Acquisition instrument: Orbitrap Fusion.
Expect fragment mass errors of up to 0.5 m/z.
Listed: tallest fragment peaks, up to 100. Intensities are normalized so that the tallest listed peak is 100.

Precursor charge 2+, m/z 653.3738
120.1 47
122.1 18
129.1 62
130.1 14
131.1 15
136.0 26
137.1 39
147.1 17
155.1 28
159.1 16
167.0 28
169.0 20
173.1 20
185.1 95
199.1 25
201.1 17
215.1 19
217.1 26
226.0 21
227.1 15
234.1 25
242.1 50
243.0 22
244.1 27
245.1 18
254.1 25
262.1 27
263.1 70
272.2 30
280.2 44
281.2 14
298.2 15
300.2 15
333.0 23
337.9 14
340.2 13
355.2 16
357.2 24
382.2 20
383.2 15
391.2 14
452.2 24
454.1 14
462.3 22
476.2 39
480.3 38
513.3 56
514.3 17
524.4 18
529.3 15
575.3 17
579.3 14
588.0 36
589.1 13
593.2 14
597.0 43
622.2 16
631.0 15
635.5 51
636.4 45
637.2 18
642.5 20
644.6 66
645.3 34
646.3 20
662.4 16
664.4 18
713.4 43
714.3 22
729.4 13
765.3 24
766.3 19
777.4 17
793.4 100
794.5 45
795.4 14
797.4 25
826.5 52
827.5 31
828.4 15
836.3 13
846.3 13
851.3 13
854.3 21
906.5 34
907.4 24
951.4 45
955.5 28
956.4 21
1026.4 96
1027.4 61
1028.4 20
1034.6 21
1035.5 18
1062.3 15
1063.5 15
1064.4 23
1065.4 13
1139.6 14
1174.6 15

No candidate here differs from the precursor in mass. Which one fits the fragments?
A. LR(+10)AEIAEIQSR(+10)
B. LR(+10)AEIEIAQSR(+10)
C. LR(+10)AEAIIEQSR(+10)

Answer: A (LR(+10)AEIAEIQSR(+10)).

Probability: 0.99
Peaks accounted for: 793.4 is b7, 1026.4 is y9, 185.1 is y1, 263.1 is b2-NH3, 644.6 is p-H2O(2+), 1027.4 is y9 13C, 513.3 is y4, 826.5 is y7, 794.5 is b7 13C, 280.2 is b2, 713.4 is y6, 597.0 is y10(2+), 480.3 is b4, 906.5 is b8, 645.3 is p-NH3(2+), 827.5 is y7 13C, 272.2 is y2, 955.5 is y8, 262.1 is b2-H2O, 357.2 is y6(2+), 907.4 is b8 13C, 452.2 is a4, 462.3 is b4-H2O, 714.3 is y6 13C, 1034.6 is b9, 956.4 is y8 13C, 664.4 is b6, 1035.5 is b9 13C, 575.3 is b5-H2O, 514.3 is y4 13C